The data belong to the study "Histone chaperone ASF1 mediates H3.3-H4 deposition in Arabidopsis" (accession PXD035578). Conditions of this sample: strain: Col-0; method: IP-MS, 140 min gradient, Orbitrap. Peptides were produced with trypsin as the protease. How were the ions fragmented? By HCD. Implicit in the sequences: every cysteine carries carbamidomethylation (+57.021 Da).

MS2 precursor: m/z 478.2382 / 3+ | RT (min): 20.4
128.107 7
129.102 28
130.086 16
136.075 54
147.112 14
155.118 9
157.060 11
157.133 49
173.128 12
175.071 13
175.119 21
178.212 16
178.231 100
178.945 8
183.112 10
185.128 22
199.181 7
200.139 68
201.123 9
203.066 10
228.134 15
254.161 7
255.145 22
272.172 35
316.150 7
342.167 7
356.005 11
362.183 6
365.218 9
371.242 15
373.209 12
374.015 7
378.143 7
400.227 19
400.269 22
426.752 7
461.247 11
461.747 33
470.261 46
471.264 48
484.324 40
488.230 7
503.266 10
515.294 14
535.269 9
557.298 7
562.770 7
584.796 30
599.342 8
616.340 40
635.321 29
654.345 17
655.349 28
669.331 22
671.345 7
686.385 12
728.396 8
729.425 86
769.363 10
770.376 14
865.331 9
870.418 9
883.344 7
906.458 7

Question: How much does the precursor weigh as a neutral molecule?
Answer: The m/z less the proton mass (1.00728), all multiplied by 3, is 1431.693 Da.

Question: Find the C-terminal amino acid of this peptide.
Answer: R, arginine.

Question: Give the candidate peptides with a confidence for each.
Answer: {"VTYM[+15.9949]PRPGDGAPR": "99%"}

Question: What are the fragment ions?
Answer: 175.119 -> y1 +R, 272.172 -> y2 +P, 400.227 -> y4 +GA, 669.331 -> y7 +PGD, 461.747 -> y9^2 +PR, 535.269 -> y10^2 +M[+15.9949], 201.123 -> b2 +VT, 254.161 -> y2-18, 255.145 -> y2-17, 503.266 -> y10-64^2, 183.112 -> b2-18, 173.128 -> a2, 136.075 -> imm Y